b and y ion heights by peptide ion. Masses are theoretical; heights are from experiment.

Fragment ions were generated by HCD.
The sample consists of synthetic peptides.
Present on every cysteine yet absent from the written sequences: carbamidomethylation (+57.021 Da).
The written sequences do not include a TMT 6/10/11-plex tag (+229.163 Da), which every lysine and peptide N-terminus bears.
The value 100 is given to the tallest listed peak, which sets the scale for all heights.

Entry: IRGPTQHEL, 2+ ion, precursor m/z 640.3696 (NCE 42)
132.102 10 [y(1)]
343.254 29 [b(1)]
377.742 21 [b(5)^2]
398.203 41 [y(3)]
441.772 72 [b(6)^2]
499.355 27 [b(2)]
510.301 64 [b(7)^2]
556.377 4 [b(3)]
574.822 37 [b(8)^2]
754.477 37 [b(5)]
781.384 7 [y(7)]
882.536 100 [b(6)]
937.485 9 [y(8)]

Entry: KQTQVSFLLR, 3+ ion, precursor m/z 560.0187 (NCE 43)
175.119 100 [y(1)]
288.203 10 [y(2)]
294.218 15 [b(1)^2]
358.247 18 [b(2)^2]
401.287 8 [y(3)]
408.771 29 [b(3)^2]
472.800 93 [b(4)^2]
522.334 46 [b(5)^2]
548.355 10 [y(4)]
565.850 55 [b(6)^2]
587.428 9 [b(1)]
635.388 19 [y(5)]
639.385 6 [b(7)^2]
695.927 2 [b(8)^2]
715.487 4 [b(2)]
734.456 13 [y(6)]
816.534 4 [b(3)]
862.515 9 [y(7)]
944.593 7 [b(4)]
963.562 11 [y(8)]
1043.661 3 [b(5)]
1091.621 13 [y(9)]
1130.693 3 [b(6)]

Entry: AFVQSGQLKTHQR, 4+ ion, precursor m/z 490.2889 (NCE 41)
175.119 22 [y(1)]
220.622 1 [y(3)^2]
301.207 53 [b(1)]
303.178 7 [y(2)]
440.236 7 [y(3)]
448.276 100 [b(2)]
449.775 11 [y(5)^2]
506.317 12 [y(6)^2]
541.284 8 [y(4)]
547.344 37 [b(3)]
553.316 1 [y(12)^3]
570.346 4 [y(7)^2]
598.857 13 [y(8)^2]
642.373 22 [y(9)^2]
675.403 6 [b(4)]
706.402 4 [y(10)^2]
709.432 1 [b(9)^2]
762.435 1 [b(5)]
819.456 2 [b(6)]
898.542 1 [y(5)]

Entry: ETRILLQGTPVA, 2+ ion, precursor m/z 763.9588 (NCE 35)
189.123 14 [y(2)]
286.176 96 [y(3)]
359.213 13 [b(1)]
387.224 5 [y(4)]
460.260 3 [b(2)]
478.311 9 [b(6)^2]
542.340 28 [b(7)^2]
570.851 40 [b(8)^2]
616.362 6 [b(3)]
621.374 100 [b(9)^2]
669.901 33 [b(10)^2]
719.435 55 [b(11)^2]
729.446 3 [b(4)]
842.530 6 [b(5)]
955.614 11 [b(6)]
1067.657 5 [y(10)]
1083.672 13 [b(7)]
1140.694 14 [b(8)]
1168.705 9 [y(11)]
1241.741 39 [b(9)]

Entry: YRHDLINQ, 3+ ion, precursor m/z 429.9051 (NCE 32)
147.076 8 [y(1)]
261.119 2 [y(2)]
275.171 1 [b(2)^2]
343.700 1 [b(3)^2]
401.214 100 [b(4)^2]
457.756 59 [b(5)^2]
514.298 25 [b(6)^2]
549.335 3 [b(2)]
571.319 45 [b(7)^2]
801.421 1 [b(4)]
914.505 2 [b(5)]

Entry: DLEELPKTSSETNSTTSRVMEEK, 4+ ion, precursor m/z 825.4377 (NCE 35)
345.197 87 [b(1)]
376.276 41 [y(1)]
458.281 26 [b(2)]
505.318 26 [y(2)]
554.305 5 [y(7)^2]
587.324 59 [b(3)]
604.829 2 [y(8)^2]
634.361 22 [y(3)]
642.384 16 [b(7)^2]
692.908 8 [b(8)^2]
698.869 4 [y(10)^2]
716.366 100 [b(4)]
736.424 5 [b(9)^2]
755.890 4 [y(11)^2]
765.401 27 [y(4)]
779.940 5 [b(10)^2]
791.749 2 [y(17)^3]
806.414 11 [y(12)^2]
812.427 5 [b(18)^3]
824.100 24 [y(18)^3]
829.450 49 [b(5)]
844.461 12 [b(11)^2]
845.450 2 [b(19)^3]
861.795 7 [y(19)^3]
864.470 15 [y(5)]
894.985 6 [b(12)^2]
904.809 2 [y(20)^3]
914.451 6 [y(14)^2]
926.503 2 [b(6)]
952.007 6 [b(13)^2]
957.967 5 [y(15)^2]
985.518 5 [y(22)^3]
995.523 3 [b(14)^2]
1008.491 9 [y(16)^2]
1187.120 2 [y(17)^2]
1235.647 4 [y(18)^2]